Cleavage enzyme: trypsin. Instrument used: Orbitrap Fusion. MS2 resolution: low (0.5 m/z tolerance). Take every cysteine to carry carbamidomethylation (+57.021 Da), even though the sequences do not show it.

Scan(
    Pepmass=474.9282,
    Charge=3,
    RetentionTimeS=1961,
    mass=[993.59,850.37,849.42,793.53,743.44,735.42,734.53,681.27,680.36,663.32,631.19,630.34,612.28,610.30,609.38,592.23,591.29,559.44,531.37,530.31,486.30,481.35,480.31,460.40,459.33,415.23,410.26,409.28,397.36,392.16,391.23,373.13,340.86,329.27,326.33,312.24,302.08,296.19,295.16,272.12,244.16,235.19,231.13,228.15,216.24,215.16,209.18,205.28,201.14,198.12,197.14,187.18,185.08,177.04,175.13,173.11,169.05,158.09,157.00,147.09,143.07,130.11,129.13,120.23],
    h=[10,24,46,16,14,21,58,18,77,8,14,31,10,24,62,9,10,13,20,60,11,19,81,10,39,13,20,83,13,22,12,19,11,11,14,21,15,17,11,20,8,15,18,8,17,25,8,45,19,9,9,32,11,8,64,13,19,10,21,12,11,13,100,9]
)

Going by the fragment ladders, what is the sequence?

The neutral mass calculated from the precursor m/z 474.9282 and charge 3+ is 1421.763 Da.

y ladder as read from the C-terminus, with water plus a proton (19.018) as the base:
y1 175.13: +156.11 = R
y2 312.24: +137.11 = H
y3 409.28: +97.04 = P
y4 480.31: +71.03 = A
y5 609.38: +129.07 = E
y6 680.36: +70.98 = A
y7 793.53: +113.17 = L/I
y9 993.59: +200.06 = a mass that would fit A + E, or L/I + S, or T + V
Last y -> MH+ (whole peptide): 429.18 = unidentified residues

Take a proton (1.007) as the start and read the b series from the N-terminus:
b? 329.27: +328.26 = unidentified residues
b? 559.44: +230.17 = a mass that would fit D + D, or E + T, or M + V
b? 630.34: +70.90 = A
b? 743.44: +113.10 = L/I

From b 329.27, y 993.59 and the neutral mass: 100.92 = T
From b 559.44, y 993.59 and the neutral mass: 129.25 = E

Together the steps give {328.26}TEALAEAPHR, with each open stretch written as its mass. Leu and Ile weigh the same, so both are written L.

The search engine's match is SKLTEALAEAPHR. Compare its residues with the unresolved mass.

SKL weighs 328.211, for the gap of 328.26.
Whole peptide: calculated 1421.763 Da, measured 1421.763.

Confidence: 98%
Annotation: y3 = 409.28, y4 = 480.31, y6 = 680.36, y1 = 175.13, y5 = 609.38, y3++ = 205.28, b6 = 630.34, y5 iso1 = 610.30, y2 = 312.24, y3 iso1 = 410.26, y4 iso1 = 481.35, y6 iso1 = 681.27, y7 = 793.53, b7 = 743.44, b6 iso1 = 631.19, y7++ = 397.36, b5 = 559.44, y3-H2O = 391.23, y6++ = 340.86, b3 = 329.27, y2-NH3 = 295.16, y5-H2O = 591.29, y9 = 993.59, b2-H2O = 198.12, y6-NH3 = 663.32